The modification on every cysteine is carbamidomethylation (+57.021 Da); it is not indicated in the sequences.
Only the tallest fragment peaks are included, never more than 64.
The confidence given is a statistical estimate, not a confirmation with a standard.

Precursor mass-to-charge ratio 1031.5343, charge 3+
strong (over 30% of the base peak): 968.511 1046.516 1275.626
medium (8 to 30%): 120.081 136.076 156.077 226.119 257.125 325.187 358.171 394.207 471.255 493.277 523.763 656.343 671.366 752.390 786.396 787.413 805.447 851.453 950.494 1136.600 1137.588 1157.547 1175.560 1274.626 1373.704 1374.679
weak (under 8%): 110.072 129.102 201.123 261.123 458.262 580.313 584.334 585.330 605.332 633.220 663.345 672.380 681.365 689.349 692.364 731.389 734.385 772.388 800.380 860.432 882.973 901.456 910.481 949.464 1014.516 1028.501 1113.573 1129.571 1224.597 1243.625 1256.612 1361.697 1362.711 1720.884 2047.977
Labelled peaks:
156.08,y1 +H
257.13,y2 +T
358.17,y3 +T
471.26,y4 +L
584.33,y5 +I
671.37,y6 +S
786.40,y7 +N(+0.98)
949.46,y8 +Y
1046.52,y9 +P
523.76,y9^2
1175.56,y10 +E
1274.63,y11 +V
1373.70,y12 +V
1014.52,y19^2
458.26,b4
605.33,b5 +F
692.36,b6 +S
805.45,b7 +I
968.51,b8 +Y
1136.60,b10 +PA
1361.70,b12 +PQ
681.37,b12^2
1028.50,y9-18
1157.55,y10-18
1256.61,y11-18
950.49,b8-18
851.45,b16-18^2
201.12,int(SI)
226.12,int(PQ)
261.12,int(YP)
325.19,int(PQV)
394.21,int(PAPQ)
493.28,int(PAPQV)
580.31,int(PAPQVS)
689.35,int(PYN(+0.98)SIL)
110.07,immonium H
120.08,immonium F
136.08,immonium Y
1275.63,y11 isotope
1362.71,b12 isotope
Best hit: SKLEFSIYPAPQVSTAVVEPYN(+0.98)SILTTH [very high, 99%]
Mods: deamidation on N22 | Chemical formula: C142H218N32O45 | Monoisotopic mass: 3091.5754 Da | Bond coverage: 20 of 27 | Order taken from the database: S1-E4, P11-Q12, V13-A16

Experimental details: Sample from Homo sapiens. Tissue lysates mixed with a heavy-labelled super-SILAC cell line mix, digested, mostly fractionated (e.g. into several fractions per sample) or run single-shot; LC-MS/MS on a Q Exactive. The sample: strain: MCF7; material: cell line. The fragments were produced by HCD.